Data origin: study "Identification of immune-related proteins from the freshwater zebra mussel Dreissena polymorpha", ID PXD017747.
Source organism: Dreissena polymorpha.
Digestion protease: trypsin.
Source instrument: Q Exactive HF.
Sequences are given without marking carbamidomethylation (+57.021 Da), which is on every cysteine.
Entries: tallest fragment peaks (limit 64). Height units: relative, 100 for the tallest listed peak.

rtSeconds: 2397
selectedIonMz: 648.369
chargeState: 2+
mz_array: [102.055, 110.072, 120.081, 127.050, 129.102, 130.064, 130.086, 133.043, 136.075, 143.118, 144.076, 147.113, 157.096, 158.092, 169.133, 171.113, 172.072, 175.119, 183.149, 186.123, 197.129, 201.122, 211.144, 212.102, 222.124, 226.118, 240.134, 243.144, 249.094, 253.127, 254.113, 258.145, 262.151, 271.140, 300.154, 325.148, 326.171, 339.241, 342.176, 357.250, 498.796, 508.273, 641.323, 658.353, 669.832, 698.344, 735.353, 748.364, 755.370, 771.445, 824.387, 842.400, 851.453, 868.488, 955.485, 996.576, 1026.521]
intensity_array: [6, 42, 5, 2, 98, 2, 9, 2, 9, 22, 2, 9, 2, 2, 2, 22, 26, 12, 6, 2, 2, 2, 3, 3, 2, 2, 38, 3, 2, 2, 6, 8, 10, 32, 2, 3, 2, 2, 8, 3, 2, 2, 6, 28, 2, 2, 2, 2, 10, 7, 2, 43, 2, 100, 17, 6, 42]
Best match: GLEKPIPLGESR (prob. 99%)
Mods: none; Chemical formula: C57H98N16O18; Calculated mass: 1294.7245 Da; Matched intensity: 32%; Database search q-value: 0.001; Organism: Dreissena polymorpha; Order not fixed by the main ion series: G1-L2, P5-I6, P7-E10
Peak annotations: 102.055 -> Imm-E; 143.118 -> a2; 158.092 -> y1-NH3; 171.113 -> b2; 175.119 -> y1; 262.151 -> y2; 300.154 -> b3; 339.241 -> internal KPI; 498.796 -> y9 2+; 508.273 -> b5-NH3; 641.323 -> y6-NH3; 658.353 -> y6; 868.488 -> y8; 996.576 -> y9
Likely co-fragmented peptide: NGVAISGSSSYVR, charge 2, m/z 648.83; its peaks: 172.072 -> b2; 271.140 -> b3; 342.176 -> b4; 698.344 -> y6; 755.370 -> y7; 842.400 -> y8; 955.485 -> y9; 1026.521 -> y10